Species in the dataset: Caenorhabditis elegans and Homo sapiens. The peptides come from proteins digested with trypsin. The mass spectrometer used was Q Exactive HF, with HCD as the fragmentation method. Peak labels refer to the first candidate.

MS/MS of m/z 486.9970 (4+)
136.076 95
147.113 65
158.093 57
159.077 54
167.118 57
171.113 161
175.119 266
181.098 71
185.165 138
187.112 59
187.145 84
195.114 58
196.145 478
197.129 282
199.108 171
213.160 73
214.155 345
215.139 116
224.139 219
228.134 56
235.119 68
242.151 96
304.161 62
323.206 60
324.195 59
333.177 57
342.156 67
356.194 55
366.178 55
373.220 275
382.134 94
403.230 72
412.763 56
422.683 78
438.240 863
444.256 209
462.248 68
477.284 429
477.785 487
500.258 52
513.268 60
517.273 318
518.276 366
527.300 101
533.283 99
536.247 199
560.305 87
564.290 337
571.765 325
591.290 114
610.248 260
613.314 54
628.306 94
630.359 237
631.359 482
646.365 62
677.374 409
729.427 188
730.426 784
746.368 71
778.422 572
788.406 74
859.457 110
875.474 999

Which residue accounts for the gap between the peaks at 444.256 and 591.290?
The match is methionine (M) with oxidation: gap 147.034, residue mass 147.035.

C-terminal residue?
The residue is arginine (R).

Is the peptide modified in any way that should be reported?
Yes. Mods: oxidation on M13.

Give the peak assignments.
{"175.119": "y_1", "373.220": "y_3", "187.112": "y_3^2+", "444.256": "y_4", "591.290": "y_5", "366.178": "b_3", "610.248": "b_5", "422.683": "b_7^2+", "536.247": "b_9^2+", "571.765": "b_10^2+", "628.306": "b_11^2+", "158.093": "y_1-17", "356.194": "y_3-17"}

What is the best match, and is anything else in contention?
#1 IDHEDPHVQALVM(+15.99)APTR (firm)